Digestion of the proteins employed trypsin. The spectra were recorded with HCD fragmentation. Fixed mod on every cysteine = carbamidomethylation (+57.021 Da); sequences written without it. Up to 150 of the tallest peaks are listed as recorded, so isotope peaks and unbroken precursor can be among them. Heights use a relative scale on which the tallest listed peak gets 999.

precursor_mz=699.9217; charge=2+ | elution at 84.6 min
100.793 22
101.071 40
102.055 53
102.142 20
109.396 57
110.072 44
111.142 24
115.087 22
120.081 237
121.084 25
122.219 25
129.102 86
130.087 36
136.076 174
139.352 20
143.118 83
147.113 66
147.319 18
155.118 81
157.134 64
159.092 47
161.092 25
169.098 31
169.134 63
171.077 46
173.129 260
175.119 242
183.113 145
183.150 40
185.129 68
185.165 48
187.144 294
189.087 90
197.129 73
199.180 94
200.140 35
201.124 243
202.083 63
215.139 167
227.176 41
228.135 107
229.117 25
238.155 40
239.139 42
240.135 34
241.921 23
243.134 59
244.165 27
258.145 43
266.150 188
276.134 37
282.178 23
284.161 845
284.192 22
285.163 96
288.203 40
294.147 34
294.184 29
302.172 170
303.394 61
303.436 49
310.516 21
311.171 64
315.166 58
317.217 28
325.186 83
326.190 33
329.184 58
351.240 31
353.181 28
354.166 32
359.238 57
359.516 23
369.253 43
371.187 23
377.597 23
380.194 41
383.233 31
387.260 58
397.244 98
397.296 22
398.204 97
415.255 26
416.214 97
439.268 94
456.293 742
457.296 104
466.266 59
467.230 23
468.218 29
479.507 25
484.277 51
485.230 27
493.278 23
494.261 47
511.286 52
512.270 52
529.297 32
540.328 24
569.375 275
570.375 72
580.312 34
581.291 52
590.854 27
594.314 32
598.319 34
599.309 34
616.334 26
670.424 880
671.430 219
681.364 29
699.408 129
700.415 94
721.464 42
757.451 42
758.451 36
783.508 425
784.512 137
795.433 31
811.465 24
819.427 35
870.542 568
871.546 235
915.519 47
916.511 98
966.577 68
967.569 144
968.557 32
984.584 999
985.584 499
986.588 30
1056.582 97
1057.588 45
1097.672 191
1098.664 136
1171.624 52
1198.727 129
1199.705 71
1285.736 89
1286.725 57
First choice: ISTLNSLTLPALR [confident, 99%]
PTMs: none
Chemical formula: C62H111N17O19
Error: +3.3 ppm
Share of listed intensity explained: 69%
Bonds covered: 12 of 12
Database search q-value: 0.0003
Observed mass: 1397.829 Da
Assigned peaks: y(1) 175.119; y(2) 288.203; y(3) 359.238; y(4) 456.293; y(5) 569.375; y(6) 670.424; y(7) 783.508; y(8) 870.542; y(9) 984.584; y(10) 1097.672; y(11) 1198.727; y(12) 1285.736; b(2) 201.124; b(3) 302.172; b(4) 415.255; b(5) 529.297; b(6) 616.334; y(4)-NH3 439.268; y(9)-H2O 966.577; y(9)-NH3²⁺ 484.277; y(10)-H2O²⁺ 540.328; y(11)-H2O²⁺ 590.854; b(2)-H2O 183.113; b(3)-H2O 284.161; b(4)-H2O 397.244; b(5)-H2O 511.286; b(5)-NH3 512.270; b(6)-H2O 598.319; b(6)-NH3 599.309; a(2) 173.129; a(4) 387.260; int AL-CO 157.134; int ST-CO 161.092; int PA 169.098; int ST-H2O 171.077; int AL 185.129; int TL-CO 187.144; int ST 189.087; int TL-H2O 197.129; int LN-CO 200.140; int NS 202.083; int TL 215.139; int LN 228.135; int TLN-H2O 311.171; int LNS 315.166; int TLN 329.184; int STLN 416.214; b(3)-H2O iso1 285.163; y(4) iso1 457.296; y(5) iso1 570.375; y(6) iso1 671.430; y(7) iso1 784.512; y(8) iso1 871.546; y(9) iso1 985.584; y(9) iso2 986.588